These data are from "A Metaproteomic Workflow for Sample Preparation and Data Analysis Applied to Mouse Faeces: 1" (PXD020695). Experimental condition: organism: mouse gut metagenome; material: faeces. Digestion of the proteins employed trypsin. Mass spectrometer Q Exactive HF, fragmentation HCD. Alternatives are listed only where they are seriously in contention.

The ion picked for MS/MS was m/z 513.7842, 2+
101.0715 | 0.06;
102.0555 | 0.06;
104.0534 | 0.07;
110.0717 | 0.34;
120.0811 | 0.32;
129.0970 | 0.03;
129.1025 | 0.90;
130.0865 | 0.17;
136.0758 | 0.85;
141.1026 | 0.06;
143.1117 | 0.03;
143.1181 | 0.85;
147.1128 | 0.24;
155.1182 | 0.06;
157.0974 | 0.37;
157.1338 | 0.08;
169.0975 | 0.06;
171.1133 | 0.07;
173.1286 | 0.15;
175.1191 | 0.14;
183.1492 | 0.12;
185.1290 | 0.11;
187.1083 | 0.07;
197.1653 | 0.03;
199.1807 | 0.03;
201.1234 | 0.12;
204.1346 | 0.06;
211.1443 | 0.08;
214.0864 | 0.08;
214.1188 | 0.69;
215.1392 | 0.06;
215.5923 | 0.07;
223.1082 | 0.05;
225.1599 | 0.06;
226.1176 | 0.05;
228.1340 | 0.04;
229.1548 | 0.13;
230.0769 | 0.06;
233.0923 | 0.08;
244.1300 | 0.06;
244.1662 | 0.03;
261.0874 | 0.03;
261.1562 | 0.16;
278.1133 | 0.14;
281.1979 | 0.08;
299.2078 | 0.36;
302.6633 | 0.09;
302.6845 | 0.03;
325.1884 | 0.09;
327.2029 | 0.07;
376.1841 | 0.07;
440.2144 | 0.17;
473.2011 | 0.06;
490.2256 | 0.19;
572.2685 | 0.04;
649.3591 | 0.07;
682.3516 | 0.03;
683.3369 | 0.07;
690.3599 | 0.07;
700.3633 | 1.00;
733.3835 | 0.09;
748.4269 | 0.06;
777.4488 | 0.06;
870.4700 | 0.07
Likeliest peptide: GVGIPINDNK - high
Modifications: none
Chemical formula: C44H75N13O15
Calculated mass: 1025.5506 Da
Mass error: +3.2 ppm
Share of listed intensity explained: 59%
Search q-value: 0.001
Order taken from the database: G1-V2, P5-I6
Interpreted peaks: 147.1128 is y1 | 261.1562 is y2 | 376.1841 is y3 | 490.2256 is y4 | 700.3633 is y6 | 870.4700 is y8 | 157.0974 is b2 | 214.1188 is b3 | 327.2029 is b4 | 130.0865 is y1-NH3 | 244.1300 is y2-NH3 | 473.2011 is y4-NH3 | 682.3516 is y6-H2O | 683.3369 is y6-NH3 | 129.1025 is a2 | 299.2078 is a4 | 143.1181 is internal GI-CO | 171.1133 is internal GI | 183.1492 is internal IP-CO | 211.1443 is internal IP | 228.1340 is internal IN | 230.0769 is internal ND | 325.1884 is internal PIN | 440.2144 is internal PIND